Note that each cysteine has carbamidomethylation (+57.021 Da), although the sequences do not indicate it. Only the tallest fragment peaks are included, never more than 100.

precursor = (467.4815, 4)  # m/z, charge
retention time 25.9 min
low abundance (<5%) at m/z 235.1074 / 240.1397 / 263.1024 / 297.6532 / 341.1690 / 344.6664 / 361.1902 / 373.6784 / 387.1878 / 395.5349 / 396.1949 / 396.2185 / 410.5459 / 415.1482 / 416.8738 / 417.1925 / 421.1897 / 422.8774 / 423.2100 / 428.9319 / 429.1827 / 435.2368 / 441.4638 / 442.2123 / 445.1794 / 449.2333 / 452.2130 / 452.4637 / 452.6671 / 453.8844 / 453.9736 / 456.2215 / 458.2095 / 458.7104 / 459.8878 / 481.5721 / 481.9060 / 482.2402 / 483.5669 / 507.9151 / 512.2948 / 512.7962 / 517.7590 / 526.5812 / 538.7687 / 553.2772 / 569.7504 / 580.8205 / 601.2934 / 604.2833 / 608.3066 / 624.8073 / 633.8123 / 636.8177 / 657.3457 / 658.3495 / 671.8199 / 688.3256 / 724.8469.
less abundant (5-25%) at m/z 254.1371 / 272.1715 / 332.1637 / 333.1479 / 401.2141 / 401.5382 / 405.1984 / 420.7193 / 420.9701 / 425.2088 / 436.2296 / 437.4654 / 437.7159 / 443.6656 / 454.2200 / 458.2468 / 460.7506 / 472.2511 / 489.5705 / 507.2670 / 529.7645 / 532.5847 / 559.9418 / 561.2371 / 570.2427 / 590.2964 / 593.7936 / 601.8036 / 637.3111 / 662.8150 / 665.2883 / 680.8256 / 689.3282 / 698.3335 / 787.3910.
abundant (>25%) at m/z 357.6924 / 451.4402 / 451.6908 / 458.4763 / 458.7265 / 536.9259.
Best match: AHQVASSQDRVSEAEPR
Confidence in the match: 0.99
Next best: -
Modified residues: none
Formula: C75H123N27O29
Precursor error: -0.6 ppm
Explained intensity: 27%
Cleavages seen: 11 of 16
From protein: eEF1A lysine and N-terminal methyltransferase (Mettl13, Q91YR5)
Organism: Mus musculus
Order taken from the database: A1-V4, D9-R10, P16-R17
Assigned peaks: y(2) 272.1715, y(3) 401.2141, y(4) 472.2511, y(5) 601.2934, y(6) 688.3256, y(6)(2+) 344.6664, y(7) 787.3910, y(9)(2+) 529.7645, y(10)(2+) 593.7936, y(10)(3+) 396.1949, y(11)(2+) 637.3111, y(11)(3+) 425.2088, y(12)(2+) 680.8256, y(12)(3+) 454.2200, b(4) 436.2296, b(5) 507.2670, b(5)(2+) 254.1371, b(6)(2+) 297.6532, b(7)(2+) 341.1690, b(8)(2+) 405.1984, b(11)(2+) 590.2964, b(12)(2+) 633.8123, b(12)(3+) 422.8774, b(13)(2+) 698.3335, b(14)(3+) 489.5705, b(15)(3+) 532.5847, y(12)-H2O(2+) 671.8199, b(7)-H2O(2+) 332.1637, b(12)-H2O(2+) 624.8073, b(13)-H2O(2+) 689.3282, b(14)-H2O(2+) 724.8469, int VSEA 387.1878

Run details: The sample was obtained from Mus musculus. Conditions of this sample: material: hippocampal synaptosomes; treatment: DSSO cross-linking. Cleaved with trypsin. Setup: LTQ Orbitrap, CID.